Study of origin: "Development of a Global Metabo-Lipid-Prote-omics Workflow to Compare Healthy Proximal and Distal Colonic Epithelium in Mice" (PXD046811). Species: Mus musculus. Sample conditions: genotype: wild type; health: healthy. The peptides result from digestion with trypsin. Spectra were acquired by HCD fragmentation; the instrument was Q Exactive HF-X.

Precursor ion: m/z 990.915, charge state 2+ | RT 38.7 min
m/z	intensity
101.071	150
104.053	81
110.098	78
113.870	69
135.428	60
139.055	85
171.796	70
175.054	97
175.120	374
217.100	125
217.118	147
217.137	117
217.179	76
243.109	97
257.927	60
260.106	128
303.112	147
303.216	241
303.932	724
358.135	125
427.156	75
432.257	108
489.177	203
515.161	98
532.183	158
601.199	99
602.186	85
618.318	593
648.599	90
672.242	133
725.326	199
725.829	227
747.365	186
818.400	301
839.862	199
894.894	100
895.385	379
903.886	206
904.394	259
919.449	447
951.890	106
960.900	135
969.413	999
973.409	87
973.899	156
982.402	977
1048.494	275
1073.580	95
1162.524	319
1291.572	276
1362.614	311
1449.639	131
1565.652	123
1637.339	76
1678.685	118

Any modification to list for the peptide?
The answer is yes: carbamylation on the N-terminus.

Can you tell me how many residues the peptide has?
17 residues in total.

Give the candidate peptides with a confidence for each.
  [Carbamyl]-MQNDSAENETAEGEEKR 0.85

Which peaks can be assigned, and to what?
immonium Q = 101.071, immonium M = 104.053, b1 = 175.054, y1 = 175.120, internal QN = 243.109, b2 = 303.112, y2 = 303.216, internal QND = 358.135, y3 = 432.257, b4-NH3 = 515.161, b4 = 532.183, b5-H2O = 601.199, b5-NH3 = 602.186, y5 = 618.318, b6-H2O = 672.242, y13^2 = 725.326, y13^2 isotope = 725.829, y6 = 747.365, y7 = 818.400, y15^2 = 839.862, y16-H2O^2 = 894.894, y16-NH3^2 = 895.385, y16^2 = 903.886, y16^2 isotope = 904.394, y8 = 919.449, precursor-NH3^2 = 982.402, y9 = 1048.494, y10 = 1162.524, y11 = 1291.572, y12 = 1362.614, y13 = 1449.639